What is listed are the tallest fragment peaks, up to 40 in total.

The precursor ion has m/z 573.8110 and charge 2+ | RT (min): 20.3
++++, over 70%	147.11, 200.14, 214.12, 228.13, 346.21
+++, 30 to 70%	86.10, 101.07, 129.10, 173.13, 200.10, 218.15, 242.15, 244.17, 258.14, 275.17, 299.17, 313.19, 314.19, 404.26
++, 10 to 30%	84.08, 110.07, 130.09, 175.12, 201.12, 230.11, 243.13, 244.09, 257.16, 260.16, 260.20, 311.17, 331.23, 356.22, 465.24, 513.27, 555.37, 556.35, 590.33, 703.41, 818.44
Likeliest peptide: VTQDIADTRK - 99%
PTMs: none
Molecular formula: C47H83N15O18
Mass error: +3.0 ppm
Explained intensity: 32%
Cleavages seen: 6 of 9
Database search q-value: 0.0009
From protein: glutamate synthase (NADH) (CELE_W07E11.1, K8F7V7)
Protein positions: 1018-1027
Taxon: Caenorhabditis elegans
Order not fixed by the main ion series: V1-T2, A6-D7, T8-R9
What each peak is: 147.11: y1, 404.26: y3, 590.33: y5, 703.41: y6, 818.44: y7, 201.12: b2, 129.10: y1-H2O, 130.09: y1-NH3, 465.24: y8-NH3++, 311.17: b3-H2O, 173.13: a2, 84.08: immonium K-NH3, 86.10: immonium L/I, 101.07: immonium Q

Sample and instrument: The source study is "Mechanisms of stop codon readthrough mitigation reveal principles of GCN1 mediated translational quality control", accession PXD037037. The study's record names Caenorhabditis elegans and Homo sapiens. Digestion enzyme: trypsin. Instrument: Q Exactive HF; fragmentation: HCD.